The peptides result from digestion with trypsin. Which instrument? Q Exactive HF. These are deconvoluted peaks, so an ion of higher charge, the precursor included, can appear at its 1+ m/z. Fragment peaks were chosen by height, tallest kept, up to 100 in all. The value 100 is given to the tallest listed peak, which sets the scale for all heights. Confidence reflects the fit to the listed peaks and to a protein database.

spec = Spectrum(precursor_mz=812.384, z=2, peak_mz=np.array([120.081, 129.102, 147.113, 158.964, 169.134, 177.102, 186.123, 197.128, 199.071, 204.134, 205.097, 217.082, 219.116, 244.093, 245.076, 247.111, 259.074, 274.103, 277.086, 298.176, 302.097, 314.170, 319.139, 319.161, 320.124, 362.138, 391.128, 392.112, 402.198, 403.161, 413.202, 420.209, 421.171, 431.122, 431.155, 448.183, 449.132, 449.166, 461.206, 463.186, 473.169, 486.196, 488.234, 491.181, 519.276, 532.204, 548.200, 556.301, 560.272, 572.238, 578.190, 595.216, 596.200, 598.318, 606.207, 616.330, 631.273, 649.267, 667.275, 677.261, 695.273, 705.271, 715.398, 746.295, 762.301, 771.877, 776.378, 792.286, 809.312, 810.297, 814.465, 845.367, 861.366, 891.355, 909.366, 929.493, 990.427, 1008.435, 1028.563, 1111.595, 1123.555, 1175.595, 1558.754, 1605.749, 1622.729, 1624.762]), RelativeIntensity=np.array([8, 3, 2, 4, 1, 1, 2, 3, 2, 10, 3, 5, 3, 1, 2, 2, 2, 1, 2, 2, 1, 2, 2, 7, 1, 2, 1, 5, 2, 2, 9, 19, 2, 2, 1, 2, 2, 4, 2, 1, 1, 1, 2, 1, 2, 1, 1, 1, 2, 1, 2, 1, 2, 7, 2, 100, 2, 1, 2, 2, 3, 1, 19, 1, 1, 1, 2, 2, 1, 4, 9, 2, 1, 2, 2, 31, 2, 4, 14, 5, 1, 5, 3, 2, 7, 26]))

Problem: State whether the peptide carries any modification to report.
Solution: Yes. To be listed: deamidation on N3 and oxidation on M5.

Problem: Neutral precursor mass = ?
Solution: 1622.753 Da, the result of (m/z minus 1.00728) times 2.

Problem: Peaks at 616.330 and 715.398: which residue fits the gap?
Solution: Taking the difference yields 99.068, in agreement with valine (V), residue mass 99.068.

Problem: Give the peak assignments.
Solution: 147.113 -> y1+, 204.134 -> y2+, 319.161 -> y3+, 420.209 -> y4+, 519.276 -> y5+, 616.330 -> y6+, 715.398 -> y7+, 814.465 -> y8+, 929.493 -> y9+, 1028.563 -> y10+, 1175.595 -> y11+, 205.097 -> b2+, 320.124 -> b3+, 449.166 -> b4+, 596.200 -> b5+, 695.273 -> b6+, 810.297 -> b7+, 909.366 -> b8+, 1008.435 -> b9+, 129.102 -> y1-H2O+, 186.123 -> y2-H2O+, 402.198 -> y4-H2O+, 598.318 -> y6-H2O+, 1111.595 -> y11-CH4SO+, 431.155 -> b4-H2O+, 532.204 -> b5-CH4SO+, 578.190 -> b5-H2O+, 631.273 -> b6-CH4SO+, 677.261 -> b6-H2O+, 746.295 -> b7-CH4SO+, 792.286 -> b7-H2O+, 845.367 -> b8-CH4SO+, 891.355 -> b8-H2O+, 990.427 -> b9-H2O+, 177.102 -> a2+, 421.171 -> a4+, 667.275 -> a6+, 169.134 -> VP-CO internal, 197.128 -> VP internal, 199.071 -> TD-H2O internal, 217.082 -> TD internal, 219.116 -> M[Oxidation]V-CO internal, 245.076 -> N[Deamidated]E internal, 247.111 -> M[Oxidation]V internal, 259.074 -> EM[Oxidation]-H2O internal, 274.103 -> TDG internal, 277.086 -> EM[Oxidation] internal, 298.176 -> PVT internal, 302.097 -> GN[Deamidated]E internal, 314.170 -> VDV internal, 362.138 -> M[Oxidation]VD internal, 392.112 -> N[Deamidated]EM[Oxidation] internal, 413.202 -> PVTD internal, 449.132 -> GN[Deamidated]EM[Oxidation] internal, 461.206 -> M[Oxidation]VDV internal, 491.181 -> N[Deamidated]EM[Oxidation]V internal, 120.081 -> imm(F)

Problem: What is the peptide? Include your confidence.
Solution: FGN[Deamidated]EM[Oxidation]VDVVPVTDGK
How sure: 98%